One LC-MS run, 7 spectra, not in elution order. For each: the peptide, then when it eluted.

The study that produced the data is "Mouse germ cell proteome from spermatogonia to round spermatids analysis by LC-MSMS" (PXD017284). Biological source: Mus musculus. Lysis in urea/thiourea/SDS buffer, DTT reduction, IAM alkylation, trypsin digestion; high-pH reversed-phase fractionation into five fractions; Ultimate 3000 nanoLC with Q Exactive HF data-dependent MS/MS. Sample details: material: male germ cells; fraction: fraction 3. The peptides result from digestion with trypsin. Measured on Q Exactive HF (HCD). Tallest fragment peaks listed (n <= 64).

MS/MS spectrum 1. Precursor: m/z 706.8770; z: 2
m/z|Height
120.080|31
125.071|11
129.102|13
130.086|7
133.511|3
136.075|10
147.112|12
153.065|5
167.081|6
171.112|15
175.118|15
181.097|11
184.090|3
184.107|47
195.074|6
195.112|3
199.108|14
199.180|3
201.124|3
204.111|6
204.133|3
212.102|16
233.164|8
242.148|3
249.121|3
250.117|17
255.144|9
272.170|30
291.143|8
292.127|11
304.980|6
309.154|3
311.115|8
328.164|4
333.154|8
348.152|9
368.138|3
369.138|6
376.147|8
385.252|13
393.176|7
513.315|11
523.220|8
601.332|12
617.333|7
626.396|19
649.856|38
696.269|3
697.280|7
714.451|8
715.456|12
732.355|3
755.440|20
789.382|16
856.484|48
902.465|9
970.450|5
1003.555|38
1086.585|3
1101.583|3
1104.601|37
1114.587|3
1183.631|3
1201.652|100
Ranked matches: {"NPPTFTELQLPR": "very strong"}
Fragment annotation: y1 = 175.118 | y2 = 272.170 | y3 = 385.252 | y4 = 513.315 | y5 = 626.396 | y6 = 755.440 | y7 = 856.484 | y8 = 1003.555 | y9 = 1104.601 | y10 = 1201.652 | y10^2 = 601.332 | y11^2 = 649.856 | b2 = 212.102 | b3 = 309.154 | y2-17 = 255.144 | y9-18 = 1086.585 | y10-18 = 1183.631 | b2-17 = 195.074 | b3-18 = 291.143 | b3-17 = 292.127 | b4-17 = 393.176 | a2 = 184.107 | int PT-28 = 171.112 | int PT-18 = 181.097 | int PP = 195.112 | int PT = 199.108 | int LQ = 242.148 | int TF = 249.121 | immonium F = 120.080
Elution time: 68.9 minutes

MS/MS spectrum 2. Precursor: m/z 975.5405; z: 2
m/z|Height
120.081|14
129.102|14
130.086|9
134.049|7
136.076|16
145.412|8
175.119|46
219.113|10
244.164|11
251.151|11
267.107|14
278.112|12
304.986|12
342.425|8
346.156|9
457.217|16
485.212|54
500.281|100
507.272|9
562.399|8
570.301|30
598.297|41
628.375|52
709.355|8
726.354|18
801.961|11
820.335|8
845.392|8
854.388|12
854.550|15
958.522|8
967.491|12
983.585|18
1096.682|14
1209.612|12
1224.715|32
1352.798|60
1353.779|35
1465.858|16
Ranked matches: {"AFEHLQQLELIKPVER": "very strong"}
Fragment annotation: y1 = 175.119 | y4 = 500.281 | y5 = 628.375 | y7 = 854.550 | y8 = 983.585 | y9 = 1096.682 | y10 = 1224.715 | y11 = 1352.798 | y12 = 1465.858 | y13^2 = 801.961 | b2 = 219.113 | b4 = 485.212 | b5 = 598.297 | b6 = 726.354 | b8 = 967.491 | b10 = 1209.612 | a4 = 457.217 | a5 = 570.301 | int HL = 251.151 | int EH = 267.107 | immonium F = 120.081
Elution time: 63.1 minutes

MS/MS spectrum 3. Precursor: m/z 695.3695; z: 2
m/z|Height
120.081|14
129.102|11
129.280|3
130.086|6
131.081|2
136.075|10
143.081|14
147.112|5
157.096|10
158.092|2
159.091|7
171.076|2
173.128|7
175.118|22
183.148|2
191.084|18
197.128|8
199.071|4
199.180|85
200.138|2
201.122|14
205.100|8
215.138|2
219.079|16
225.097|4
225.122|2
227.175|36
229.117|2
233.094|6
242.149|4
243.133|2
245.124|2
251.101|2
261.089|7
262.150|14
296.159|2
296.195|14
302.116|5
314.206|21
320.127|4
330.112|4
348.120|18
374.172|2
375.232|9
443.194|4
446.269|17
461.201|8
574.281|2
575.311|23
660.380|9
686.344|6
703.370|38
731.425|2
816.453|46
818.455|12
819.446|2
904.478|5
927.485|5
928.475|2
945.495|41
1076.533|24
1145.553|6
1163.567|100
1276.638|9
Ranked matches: {"LLSMELQEALSR": "very strong"}
Fragment annotation: y1 = 175.118 | y2 = 262.150 | y3 = 375.232 | y4 = 446.269 | y5 = 575.311 | y6 = 703.370 | y7 = 816.453 | y8 = 945.495 | y9 = 1076.533 | y10 = 1163.567 | y11 = 1276.638 | b2 = 227.175 | b3 = 314.206 | y1-17 = 158.092 | y2-17 = 245.124 | y6-17 = 686.344 | y8-18 = 927.485 | y8-17 = 928.475 | y10-18 = 1145.553 | b3-18 = 296.195 | a2 = 199.180 | int LS-28 = 173.128 | int SM-28 = 191.084 | int LS = 201.122 | int EL-28 = 215.138 | int SM = 219.079 | int EL-18 = 225.122 | int ME-28 = 233.094 | int LQ = 242.149 | int EL = 243.133 | int ME = 261.089 | int SME-18 = 330.112 | int SME = 348.120 | int MEL = 374.172 | int LSME = 461.201
Elution time: 74.0 minutes

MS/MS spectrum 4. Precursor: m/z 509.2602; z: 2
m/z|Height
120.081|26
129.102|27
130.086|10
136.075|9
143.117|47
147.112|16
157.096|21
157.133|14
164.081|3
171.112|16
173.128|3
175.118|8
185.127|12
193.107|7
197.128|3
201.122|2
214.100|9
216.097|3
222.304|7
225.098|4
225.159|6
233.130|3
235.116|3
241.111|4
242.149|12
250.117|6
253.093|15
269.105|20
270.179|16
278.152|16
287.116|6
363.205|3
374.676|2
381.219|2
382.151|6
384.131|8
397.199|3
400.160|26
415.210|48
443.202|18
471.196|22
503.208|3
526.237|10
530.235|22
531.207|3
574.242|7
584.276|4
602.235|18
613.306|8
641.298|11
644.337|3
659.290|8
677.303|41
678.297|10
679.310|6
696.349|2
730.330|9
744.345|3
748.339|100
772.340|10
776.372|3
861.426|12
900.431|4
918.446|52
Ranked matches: {"VGIAFDHMK": "very strong"}
Fragment annotation: y1 = 147.112 | y2 = 278.152 | y3 = 415.210 | y4 = 530.235 | y5 = 677.303 | y6 = 748.339 | y6^2 = 374.676 | y7 = 861.426 | y8 = 918.446 | b2 = 157.096 | b3 = 270.179 | y1-17 = 130.086 | y3-18 = 397.199 | y5-18 = 659.290 | y6-18 = 730.330 | y8-18 = 900.431 | a2 = 129.102 | int GI-28 = 143.117 | int IA-28 = 157.133 | int GI = 171.112 | int IA = 185.127 | int DH-28 = 225.098 | int HM-28 = 241.111 | int GIA = 242.149 | int DH = 253.093 | int HM = 269.105 | int DHM = 384.131 | int FDH = 400.160 | int AFDH = 471.196 | immonium F = 120.081
Elution time: 41.3 minutes

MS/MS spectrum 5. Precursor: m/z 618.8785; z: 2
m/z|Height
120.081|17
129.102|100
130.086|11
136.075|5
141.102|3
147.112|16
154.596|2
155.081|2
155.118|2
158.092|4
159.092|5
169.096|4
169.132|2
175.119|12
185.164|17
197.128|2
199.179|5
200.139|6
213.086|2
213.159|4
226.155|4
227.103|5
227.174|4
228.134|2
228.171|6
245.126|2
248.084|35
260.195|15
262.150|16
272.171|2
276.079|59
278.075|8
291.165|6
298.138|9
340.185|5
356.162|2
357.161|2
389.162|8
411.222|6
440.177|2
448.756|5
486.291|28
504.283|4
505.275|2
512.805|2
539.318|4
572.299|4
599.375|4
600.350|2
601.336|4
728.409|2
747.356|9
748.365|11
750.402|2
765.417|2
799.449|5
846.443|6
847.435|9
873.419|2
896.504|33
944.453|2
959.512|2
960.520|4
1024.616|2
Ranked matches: {"LVKPAEIPELK": "very strong"}
Fragment annotation: y1 = 147.112 | y2 = 260.195 | y4 = 486.291 | y5 = 599.375 | y6 = 728.409 | y7 = 799.449 | y8 = 896.504 | y8^2 = 448.756 | y9 = 1024.616 | y9^2 = 512.805 | b2 = 213.159 | y1-18 = 129.102 | y1-17 = 130.086 | y9-17^2 = 504.283 | a2 = 185.164 | int PAE = 298.138 | int EIP = 340.185 | int PAEI = 411.222
Elution time: 46.7 minutes

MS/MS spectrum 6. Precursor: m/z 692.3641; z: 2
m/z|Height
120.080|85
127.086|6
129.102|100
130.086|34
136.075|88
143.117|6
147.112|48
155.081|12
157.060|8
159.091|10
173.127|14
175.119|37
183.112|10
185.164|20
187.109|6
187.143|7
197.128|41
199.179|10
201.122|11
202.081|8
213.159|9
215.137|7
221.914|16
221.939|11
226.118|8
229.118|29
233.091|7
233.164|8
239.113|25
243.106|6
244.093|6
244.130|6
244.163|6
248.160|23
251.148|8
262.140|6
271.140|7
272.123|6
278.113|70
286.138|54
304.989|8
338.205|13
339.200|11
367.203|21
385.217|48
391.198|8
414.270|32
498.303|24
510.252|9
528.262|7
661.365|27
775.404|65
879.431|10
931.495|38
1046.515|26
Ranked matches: {"(-17.03)-QILDGVNYLHTK": "very strong"}
Fragment annotation: y1 = 147.112 | y2 = 248.160 | y3 = 385.217 | y4 = 498.303 | y5 = 661.365 | y6 = 775.404 | y8 = 931.495 | y9 = 1046.515 | b3 = 338.205 | b5 = 510.252 | y1-18 = 129.102 | y1-17 = 130.086 | y3-18 = 367.203 | a2 = 197.128 | int LD-28 = 201.122 | int LD = 229.118 | int HT = 239.113 | int LH = 251.148 | int GVN = 271.140 | int DGV = 272.123 | int NY = 278.113 | int LDG = 286.138 | int NYL = 391.198 | immonium Y = 136.075
Elution time: 68.5 minutes

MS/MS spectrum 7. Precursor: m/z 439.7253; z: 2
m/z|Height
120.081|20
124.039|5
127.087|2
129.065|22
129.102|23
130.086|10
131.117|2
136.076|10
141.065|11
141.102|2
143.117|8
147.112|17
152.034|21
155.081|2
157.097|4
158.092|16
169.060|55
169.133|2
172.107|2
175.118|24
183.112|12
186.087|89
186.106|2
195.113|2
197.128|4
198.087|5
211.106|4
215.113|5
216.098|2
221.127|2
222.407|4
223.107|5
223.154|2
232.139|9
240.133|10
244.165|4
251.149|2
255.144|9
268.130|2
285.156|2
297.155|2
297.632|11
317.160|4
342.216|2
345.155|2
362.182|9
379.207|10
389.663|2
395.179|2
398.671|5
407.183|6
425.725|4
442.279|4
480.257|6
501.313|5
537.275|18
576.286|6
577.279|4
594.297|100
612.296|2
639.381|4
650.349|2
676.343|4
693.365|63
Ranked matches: {"GQVGGTFGR": "very strong"}
Fragment annotation: y1 = 175.118 | y2 = 232.139 | y3 = 379.207 | y4 = 480.257 | y5 = 537.275 | y6 = 594.297 | y7 = 693.365 | b2 = 186.087 | b3 = 285.156 | y2-17 = 215.113 | y3-17 = 362.182 | y6-18 = 576.286 | y7-17 = 676.343 | b2-17 = 169.060 | b3-17 = 268.130 | a2 = 158.092 | int VG-28 = 129.102 | int VG = 157.097 | int GGT-18 = 198.087 | int GGT = 216.098 | immonium F = 120.081
Elution time: 22.5 minutes